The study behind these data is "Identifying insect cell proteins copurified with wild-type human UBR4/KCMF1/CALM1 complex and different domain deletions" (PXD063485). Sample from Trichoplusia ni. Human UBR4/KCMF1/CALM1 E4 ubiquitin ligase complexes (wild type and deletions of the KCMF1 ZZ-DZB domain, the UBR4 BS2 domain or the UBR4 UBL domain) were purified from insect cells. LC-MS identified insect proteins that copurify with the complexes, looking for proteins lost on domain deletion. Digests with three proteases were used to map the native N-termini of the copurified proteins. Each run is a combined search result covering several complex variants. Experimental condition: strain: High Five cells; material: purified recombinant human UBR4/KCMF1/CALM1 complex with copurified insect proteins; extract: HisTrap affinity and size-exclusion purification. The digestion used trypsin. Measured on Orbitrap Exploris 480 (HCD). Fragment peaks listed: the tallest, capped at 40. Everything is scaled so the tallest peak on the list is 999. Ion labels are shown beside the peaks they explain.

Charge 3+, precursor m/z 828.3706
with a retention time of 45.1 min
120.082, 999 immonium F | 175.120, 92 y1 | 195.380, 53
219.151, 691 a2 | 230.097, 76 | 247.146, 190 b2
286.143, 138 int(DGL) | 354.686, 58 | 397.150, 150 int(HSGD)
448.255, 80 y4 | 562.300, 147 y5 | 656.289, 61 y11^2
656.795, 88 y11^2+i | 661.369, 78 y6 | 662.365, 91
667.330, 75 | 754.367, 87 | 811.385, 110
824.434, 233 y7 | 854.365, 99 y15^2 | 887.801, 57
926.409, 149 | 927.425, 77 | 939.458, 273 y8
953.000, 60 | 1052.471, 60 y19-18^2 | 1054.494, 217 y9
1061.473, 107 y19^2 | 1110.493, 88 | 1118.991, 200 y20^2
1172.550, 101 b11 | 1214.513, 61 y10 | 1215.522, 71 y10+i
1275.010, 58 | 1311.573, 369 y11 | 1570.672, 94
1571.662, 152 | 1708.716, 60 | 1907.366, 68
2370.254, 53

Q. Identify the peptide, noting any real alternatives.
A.
#1 FVDGLMIHSGDPC(cam)N(deam)DYVNTATR [0.99]